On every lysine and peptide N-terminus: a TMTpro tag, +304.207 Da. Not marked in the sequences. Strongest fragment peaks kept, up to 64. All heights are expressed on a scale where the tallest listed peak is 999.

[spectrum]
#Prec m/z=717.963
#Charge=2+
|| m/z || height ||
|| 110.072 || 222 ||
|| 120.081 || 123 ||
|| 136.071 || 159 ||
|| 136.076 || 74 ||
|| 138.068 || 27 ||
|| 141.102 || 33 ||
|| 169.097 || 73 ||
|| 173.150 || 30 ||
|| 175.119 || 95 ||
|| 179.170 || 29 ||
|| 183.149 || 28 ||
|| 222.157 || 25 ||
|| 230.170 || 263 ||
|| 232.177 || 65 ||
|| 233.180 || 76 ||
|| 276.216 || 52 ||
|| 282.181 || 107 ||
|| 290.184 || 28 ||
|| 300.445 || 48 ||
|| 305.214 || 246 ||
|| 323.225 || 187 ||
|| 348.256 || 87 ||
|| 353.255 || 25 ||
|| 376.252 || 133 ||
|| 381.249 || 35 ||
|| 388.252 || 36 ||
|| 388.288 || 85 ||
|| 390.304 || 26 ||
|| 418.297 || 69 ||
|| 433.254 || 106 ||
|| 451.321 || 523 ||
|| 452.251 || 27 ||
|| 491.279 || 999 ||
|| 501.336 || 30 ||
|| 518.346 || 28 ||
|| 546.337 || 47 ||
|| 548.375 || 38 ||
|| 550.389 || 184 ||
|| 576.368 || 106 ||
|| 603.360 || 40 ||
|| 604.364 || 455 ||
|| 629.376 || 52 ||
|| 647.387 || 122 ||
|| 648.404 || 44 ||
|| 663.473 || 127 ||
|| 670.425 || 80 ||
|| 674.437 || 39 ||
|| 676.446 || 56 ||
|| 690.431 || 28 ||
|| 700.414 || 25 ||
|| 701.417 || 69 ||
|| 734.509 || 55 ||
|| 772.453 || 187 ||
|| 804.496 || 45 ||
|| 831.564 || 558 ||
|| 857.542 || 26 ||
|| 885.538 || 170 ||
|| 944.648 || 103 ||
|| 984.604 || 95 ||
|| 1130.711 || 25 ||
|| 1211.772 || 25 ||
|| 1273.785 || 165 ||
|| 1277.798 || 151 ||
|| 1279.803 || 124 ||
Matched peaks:
ion	m/z
y1+	451.321
y2+	550.389
y3+	663.473
y4+	734.509
y5+	831.564
y6+	944.648
b1+	376.252
b2+	491.279
b3+	604.364
b4+	701.417
b5+	772.453
b6+	885.538
b7+	984.604
a1+	348.256
a3+	576.368
a6+	857.542
int. PA-CO	141.102
int. PA	169.097
int. IPA	282.181
int. PALV	381.249
cleaved tag	305.214
Assignment: ADIPALVK (confidence 0.99)
Mods: only the fixed ones | Elemental formula: C54[13C]14H117N11[15N]4O17 | Theoretical neutral mass: 1433.9103 Da | Matched intensity: 59% | Protein's organism: Homo sapiens | Measured neutral mass: 1433.911 Da

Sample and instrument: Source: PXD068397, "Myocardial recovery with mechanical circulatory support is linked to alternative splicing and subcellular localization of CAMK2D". The sample was sourced from Homo sapiens. Digestion enzyme: trypsin. MS/MS acquired on Q Exactive HF-X. The peak lists were processed by MaxQuant, which moves fragments of known charge to their 1+ m/z.